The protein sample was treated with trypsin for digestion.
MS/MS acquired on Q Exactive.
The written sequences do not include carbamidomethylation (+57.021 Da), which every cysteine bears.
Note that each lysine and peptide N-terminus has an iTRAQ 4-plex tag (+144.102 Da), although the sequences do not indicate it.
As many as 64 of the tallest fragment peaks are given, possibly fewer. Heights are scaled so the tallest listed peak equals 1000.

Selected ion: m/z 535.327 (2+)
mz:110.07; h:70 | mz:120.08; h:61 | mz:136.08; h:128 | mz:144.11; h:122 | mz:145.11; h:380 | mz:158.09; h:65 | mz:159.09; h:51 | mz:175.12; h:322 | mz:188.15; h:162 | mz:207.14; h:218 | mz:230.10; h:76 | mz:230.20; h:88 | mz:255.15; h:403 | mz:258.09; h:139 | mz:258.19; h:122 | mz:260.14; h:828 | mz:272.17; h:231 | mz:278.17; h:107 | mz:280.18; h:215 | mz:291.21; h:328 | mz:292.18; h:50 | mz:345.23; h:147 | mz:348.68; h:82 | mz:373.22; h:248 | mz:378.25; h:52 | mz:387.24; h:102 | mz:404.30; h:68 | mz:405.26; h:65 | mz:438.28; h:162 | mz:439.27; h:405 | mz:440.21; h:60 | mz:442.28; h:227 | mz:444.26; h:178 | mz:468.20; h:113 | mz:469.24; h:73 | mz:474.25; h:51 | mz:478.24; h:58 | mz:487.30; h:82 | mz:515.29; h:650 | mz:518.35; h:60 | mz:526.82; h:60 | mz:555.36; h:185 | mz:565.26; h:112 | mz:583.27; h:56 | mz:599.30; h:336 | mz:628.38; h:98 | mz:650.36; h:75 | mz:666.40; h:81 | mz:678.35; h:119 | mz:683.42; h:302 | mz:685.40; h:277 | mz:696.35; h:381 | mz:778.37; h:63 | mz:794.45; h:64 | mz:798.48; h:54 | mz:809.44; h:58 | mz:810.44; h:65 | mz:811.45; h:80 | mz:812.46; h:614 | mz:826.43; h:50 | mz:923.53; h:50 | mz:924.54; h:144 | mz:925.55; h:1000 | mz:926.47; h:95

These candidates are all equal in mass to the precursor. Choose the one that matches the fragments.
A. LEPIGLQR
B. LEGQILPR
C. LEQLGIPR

(C)
Matched b and y fragment ions: 5 for A, 9 for B and 12 for C.

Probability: 99%
Fragment ions: 175.12 is y1 | 272.17 is y2 | 442.28 is y4 | 555.36 is y5 | 683.42 is y6 | 812.46 is y7 | 258.19 is b1 | 387.24 is b2 | 515.29 is b3 | 628.38 is b4 | 685.40 is b5 | 798.48 is b6 | 158.09 is y1-NH3 | 255.15 is y2-NH3 | 666.40 is y6-NH3 | 794.45 is y7-H2O | 230.20 is a1 | 487.30 is a3 | 526.82 is precursor-NH3 2+ | 145.11 is cleaved tag